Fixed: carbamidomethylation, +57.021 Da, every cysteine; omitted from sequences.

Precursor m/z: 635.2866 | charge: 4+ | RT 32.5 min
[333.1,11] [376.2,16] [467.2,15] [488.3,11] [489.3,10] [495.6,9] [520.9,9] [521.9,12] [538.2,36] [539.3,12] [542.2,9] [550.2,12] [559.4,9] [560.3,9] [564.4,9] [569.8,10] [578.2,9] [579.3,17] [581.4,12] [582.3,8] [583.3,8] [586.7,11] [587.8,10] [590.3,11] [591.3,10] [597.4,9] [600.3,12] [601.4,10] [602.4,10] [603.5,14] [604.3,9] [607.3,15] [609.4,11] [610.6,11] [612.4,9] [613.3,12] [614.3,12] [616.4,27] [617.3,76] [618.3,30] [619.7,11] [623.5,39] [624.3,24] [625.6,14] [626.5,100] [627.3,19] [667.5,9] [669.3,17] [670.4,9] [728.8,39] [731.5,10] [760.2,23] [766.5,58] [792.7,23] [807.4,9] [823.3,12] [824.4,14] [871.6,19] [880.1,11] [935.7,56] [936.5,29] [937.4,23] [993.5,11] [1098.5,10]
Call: YPAVHVYMDGDHVAGEQMAEYR 0.99
PTMs: none; Share of listed intensity explained: 15%; Cleavages seen: 5 of 21; Order not shown by the fragments: Y1-V6, Y7-E16, E20-R22
Assigned peaks:
y3 467.2
y4 538.2
y4 iso1 539.3
b6 667.5
y5 669.3
y5 iso1 670.4
b16^2 871.6
b17^2 935.7

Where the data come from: Experimental condition: run type: standard; material: synthetic tryptic peptide pool. These are CID spectra acquired on Orbitrap Fusion ETD. Fragments were measured at unit resolution, so match them within 0.5 m/z. Source: synthetic peptides.